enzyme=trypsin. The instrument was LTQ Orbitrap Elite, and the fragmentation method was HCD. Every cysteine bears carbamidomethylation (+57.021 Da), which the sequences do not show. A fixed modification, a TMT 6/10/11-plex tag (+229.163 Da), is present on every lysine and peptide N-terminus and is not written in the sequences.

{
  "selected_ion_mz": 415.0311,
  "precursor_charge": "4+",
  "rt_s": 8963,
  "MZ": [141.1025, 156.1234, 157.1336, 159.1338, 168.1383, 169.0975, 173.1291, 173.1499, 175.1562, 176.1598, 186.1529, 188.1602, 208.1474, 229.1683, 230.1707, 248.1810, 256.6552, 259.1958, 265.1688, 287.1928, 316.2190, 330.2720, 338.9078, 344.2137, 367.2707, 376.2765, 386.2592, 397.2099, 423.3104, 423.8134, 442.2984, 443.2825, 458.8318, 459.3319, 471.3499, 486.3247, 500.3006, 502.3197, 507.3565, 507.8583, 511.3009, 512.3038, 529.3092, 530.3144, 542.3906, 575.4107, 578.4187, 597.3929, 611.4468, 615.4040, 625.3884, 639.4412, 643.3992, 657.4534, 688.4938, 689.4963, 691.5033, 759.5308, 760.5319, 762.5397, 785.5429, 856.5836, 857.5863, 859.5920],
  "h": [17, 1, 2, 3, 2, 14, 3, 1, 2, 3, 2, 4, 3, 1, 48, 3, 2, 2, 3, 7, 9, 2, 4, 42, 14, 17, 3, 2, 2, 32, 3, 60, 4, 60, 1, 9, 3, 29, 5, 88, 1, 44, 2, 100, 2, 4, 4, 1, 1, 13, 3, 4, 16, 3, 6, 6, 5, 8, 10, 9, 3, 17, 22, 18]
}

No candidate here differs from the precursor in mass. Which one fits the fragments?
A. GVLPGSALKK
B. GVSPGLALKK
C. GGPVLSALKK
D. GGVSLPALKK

The peptide is GGVSLPALKK (D).

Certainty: confident
Marked peaks: internal-PA-CO (141.1025) | internal-PA (169.0975) | whole tag (230.1707) | a1 (259.1958) | b1 (287.1928) | a2 (316.2190) | y5³⁺ (338.9078) | b2 (344.2137) | y2²⁺ (367.2707) | y1 (376.2765) | y3²⁺ (423.8134) | b3 (443.2825) | y4²⁺ (459.3319) | internal-LK (471.3499) | a4 (502.3197) | y5²⁺ (507.8583) | b4-H2O (512.3038) | b4 (530.3144) | internal-ALK (542.3906) | a5 (615.4040) | b5-H2O (625.3884) | internal-PALK (639.4412) | b5 (643.3992) | y8²⁺ (657.4534)